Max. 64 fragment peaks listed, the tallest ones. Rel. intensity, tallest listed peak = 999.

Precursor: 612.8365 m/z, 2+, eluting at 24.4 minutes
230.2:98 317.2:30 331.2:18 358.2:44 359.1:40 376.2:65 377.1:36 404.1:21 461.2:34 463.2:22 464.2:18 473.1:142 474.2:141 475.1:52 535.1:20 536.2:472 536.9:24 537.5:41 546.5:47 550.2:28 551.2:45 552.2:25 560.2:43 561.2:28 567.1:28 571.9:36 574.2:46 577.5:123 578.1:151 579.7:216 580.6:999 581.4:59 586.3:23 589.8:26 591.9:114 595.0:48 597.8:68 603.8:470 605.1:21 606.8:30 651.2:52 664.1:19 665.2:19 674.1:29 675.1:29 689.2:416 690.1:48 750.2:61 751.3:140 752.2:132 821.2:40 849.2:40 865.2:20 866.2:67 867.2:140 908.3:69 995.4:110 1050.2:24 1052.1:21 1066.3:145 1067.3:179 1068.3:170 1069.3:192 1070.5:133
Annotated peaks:
- y2, 536.2
- y3, 651.2
- y6, 908.3
- b1, 317.2
- b2, 404.1
- b3, 461.2
- b4, 574.2
- b5, 689.2
- b6, 849.2
- y1-H2O, 358.2
- p-H2O^2+, 603.8
- b5 isotope, 690.1
Putative peptide: [TMT6plex]-SSGIDC[Carbamidomethyl]K[TMT6plex]
Est. probability: 98%
Modified residues: a TMT 6/10/11-plex tag on the N-terminus, carbamidomethylation on C6 and a TMT 6/10/11-plex tag on K7
Elemental formula: C45[13C]8H91N11[15N]2O17S
Calculated mass: 1223.6586 Da
Share of listed intensity explained: 28%
Backbone bonds with an ion: 6 of 6
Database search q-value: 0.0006
Precursor neutral mass: 1223.658 Da

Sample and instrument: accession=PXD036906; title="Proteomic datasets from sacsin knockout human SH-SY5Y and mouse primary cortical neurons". Organism: Mus musculus. Digestion protease: trypsin. Which fragmentation method? CID. Fragment tolerance: 0.5 m/z.